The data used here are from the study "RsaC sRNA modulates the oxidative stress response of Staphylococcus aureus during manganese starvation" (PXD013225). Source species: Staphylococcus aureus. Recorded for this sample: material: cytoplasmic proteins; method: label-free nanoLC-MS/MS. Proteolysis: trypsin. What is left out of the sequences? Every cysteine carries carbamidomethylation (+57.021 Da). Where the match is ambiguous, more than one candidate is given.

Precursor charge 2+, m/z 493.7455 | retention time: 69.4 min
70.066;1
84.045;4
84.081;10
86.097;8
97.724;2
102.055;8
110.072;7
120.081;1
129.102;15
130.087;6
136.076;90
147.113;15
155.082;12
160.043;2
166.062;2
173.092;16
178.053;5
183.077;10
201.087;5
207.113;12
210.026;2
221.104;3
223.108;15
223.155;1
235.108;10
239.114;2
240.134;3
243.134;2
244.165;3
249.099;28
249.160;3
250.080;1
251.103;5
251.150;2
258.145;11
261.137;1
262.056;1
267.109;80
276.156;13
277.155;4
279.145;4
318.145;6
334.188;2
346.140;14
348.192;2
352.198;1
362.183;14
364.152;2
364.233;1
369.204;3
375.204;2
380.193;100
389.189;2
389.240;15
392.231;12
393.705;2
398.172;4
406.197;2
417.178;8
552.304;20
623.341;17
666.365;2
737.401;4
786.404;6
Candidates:
- EAYAYLEK	99%
Theoretical neutral mass: 985.4757 Da | Precursor mass error: +0.8 ppm | Share of listed intensity explained: 45% | Bonds covered: 6 of 7 | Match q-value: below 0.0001 | Order not fixed by the main ion series: E1-A2
Matched peaks: 84.045 (imm E-H2O) | 84.081 (imm K-NH3) | 86.097 (imm L/I) | 102.055 (a1+) | 129.102 (y1-H2O+) | 130.087 (y1-NH3+) | 136.076 (imm Y) | 147.113 (y1+) | 173.092 (a2+) | 183.077 (b2-H2O+) | 201.087 (b2+) | 258.145 (y2-H2O+) | 276.156 (y2+) | 346.140 (b3-H2O+) | 348.192 (int AYL) | 364.152 (b3+) | 389.240 (y3+) | 393.705 (y6++) | 398.172 (int YAY) | 406.197 (int YLE) | 417.178 (b4-H2O+) | 552.304 (y4+) | 623.341 (y5+) | 786.404 (y6+)